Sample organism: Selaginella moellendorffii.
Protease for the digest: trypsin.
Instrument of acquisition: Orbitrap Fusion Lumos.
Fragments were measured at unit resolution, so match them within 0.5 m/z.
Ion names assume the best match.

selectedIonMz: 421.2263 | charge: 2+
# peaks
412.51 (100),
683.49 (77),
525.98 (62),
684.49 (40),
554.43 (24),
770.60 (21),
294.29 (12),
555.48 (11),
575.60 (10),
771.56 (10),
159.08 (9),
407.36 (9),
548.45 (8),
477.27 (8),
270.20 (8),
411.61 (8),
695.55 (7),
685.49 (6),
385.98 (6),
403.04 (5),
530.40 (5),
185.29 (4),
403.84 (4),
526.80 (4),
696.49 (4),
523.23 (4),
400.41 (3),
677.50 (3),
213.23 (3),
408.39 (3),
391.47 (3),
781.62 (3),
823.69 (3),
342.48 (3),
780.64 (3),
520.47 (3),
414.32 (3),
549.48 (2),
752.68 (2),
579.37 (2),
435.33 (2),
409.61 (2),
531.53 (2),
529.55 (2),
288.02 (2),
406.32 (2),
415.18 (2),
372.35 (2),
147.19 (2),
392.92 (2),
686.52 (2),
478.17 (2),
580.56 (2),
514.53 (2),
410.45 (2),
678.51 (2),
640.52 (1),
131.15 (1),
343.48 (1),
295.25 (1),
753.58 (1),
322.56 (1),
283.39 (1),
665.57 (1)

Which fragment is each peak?
294.29 y2 +FK | 407.36 y3 +L | 554.43 y4 +F | 683.49 y5 +E | 342.48 y5++ | 770.60 y6 +S | 385.98 y6++ | 159.08 b2 +AS | 435.33 b4 +EF | 548.45 b5 +L | 695.55 b6 +F | 270.20 b3-H2O | 530.40 b5-H2O | 677.50 b6-H2O | 520.47 a5 | 412.51 p-H2O++ | 408.39 y3 M+1 | 531.53 b5-H2O M+1 | 549.48 b5 M+1 | 555.48 y4 M+1 | 678.51 b6-H2O M+1 | 684.49 y5 M+1 | 696.49 b6 M+1 | 771.56 y6 M+1

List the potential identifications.
ASEFLFK
Certainty: 99%

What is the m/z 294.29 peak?
m/z 294.29 = y2; the last 2 residues (FK), charge 1+.